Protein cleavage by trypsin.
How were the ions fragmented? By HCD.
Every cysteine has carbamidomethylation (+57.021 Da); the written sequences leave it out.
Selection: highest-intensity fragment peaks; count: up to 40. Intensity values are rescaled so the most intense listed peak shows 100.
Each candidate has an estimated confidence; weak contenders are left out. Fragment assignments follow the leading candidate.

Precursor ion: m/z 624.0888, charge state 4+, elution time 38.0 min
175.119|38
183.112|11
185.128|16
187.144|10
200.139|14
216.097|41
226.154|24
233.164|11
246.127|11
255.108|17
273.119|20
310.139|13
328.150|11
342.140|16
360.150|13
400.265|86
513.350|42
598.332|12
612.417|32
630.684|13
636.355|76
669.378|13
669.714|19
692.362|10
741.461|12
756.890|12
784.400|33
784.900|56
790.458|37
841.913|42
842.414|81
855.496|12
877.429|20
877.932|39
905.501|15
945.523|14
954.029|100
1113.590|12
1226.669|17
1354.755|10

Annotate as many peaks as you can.
- 175.119: y1
- 400.265: y3
- 513.350: y4
- 612.417: y5
- 741.461: y6
- 855.496: y7
- 1113.590: y9
- 1226.669: y10
- 1354.755: y11
- 790.458: y13^2+
- 905.501: y15^2+
- 954.029: y16^2+
- 636.355: y16^3+
- 669.378: y17^3+
- 216.097: b3
- 273.119: b4
- 360.150: b5
- 945.523: y16-NH3^2+
- 255.108: b4-H2O
- 342.140: b5-H2O
- 226.154: internal PK
- 310.139: internal PTE-H2O
- 328.150: internal PTE
- 669.714: y17^3+ M+1

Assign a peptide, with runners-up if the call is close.
AGSGSQVPTEPKKLEENEVIPKR (confidence 99%)

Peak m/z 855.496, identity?
m/z 855.496 represents y7, namely the last 7 residues (NEVIPKR), charge 1+.

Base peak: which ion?
The m/z 954.029 peak is y16^2+, meaning the last 16 residues (PTEPKKLEENEVIPKR), charge 2+.

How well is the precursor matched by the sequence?
Computed m/z 624.0881, giving +1.1 ppm error.

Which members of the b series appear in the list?
b3, b4 and b5.